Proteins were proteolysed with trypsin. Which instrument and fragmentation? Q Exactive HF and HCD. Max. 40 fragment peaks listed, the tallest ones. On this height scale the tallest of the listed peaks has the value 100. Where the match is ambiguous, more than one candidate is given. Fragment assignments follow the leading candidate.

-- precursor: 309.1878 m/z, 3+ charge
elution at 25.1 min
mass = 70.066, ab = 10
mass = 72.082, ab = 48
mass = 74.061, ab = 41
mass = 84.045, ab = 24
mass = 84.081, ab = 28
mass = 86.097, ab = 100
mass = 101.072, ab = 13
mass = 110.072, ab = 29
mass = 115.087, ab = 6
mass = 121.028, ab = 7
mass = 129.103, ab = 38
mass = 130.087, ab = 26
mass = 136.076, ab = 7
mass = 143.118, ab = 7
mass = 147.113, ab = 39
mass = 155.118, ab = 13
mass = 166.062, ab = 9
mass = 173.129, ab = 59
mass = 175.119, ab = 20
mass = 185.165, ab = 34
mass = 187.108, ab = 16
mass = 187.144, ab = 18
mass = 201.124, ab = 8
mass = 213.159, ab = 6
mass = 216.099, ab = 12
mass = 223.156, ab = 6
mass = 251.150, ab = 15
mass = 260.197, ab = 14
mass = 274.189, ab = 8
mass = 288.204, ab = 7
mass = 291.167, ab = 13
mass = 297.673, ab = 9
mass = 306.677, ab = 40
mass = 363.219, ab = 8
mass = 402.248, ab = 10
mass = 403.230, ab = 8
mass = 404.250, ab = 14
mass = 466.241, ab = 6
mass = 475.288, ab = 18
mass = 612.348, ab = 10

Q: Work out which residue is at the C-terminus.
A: It is lysine (K).

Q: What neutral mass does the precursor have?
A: 924.542 Da, found by subtracting 1.00728 from the m/z and multiplying the difference by 3.

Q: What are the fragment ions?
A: 147.11 y1, 74.06 y1 2+, 260.20 y2, 475.29 y4, 612.35 y5, 306.68 y5 2+, 363.22 y6 2+, 201.12 b2, 129.10 y1-H2O, 130.09 y1-NH3, 297.67 y5-H2O 2+, 173.13 a2, 185.17 int(VL-CO), 213.16 int(VL), 216.10 int(SQ), 223.16 int(LH-CO), 251.15 int(LH), 466.24 int(LHSQ), 72.08 imm V, 84.05 imm Q-NH3, 84.08 imm K-NH3, 86.10 imm L/I, 101.07 imm Q, 110.07 imm H

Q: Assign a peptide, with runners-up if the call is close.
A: TVLHSQLK
Conf.: 99%

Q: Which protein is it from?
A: Non-muscle myosin heavy chain II (nmy-2, Q22869, Caenorhabditis elegans), residues 1172 to 1179.

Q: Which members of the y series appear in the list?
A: y1, y2, y4, y5 and y6.

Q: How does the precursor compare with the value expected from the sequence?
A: We calculate m/z 309.1870, so the error is +2.5 ppm.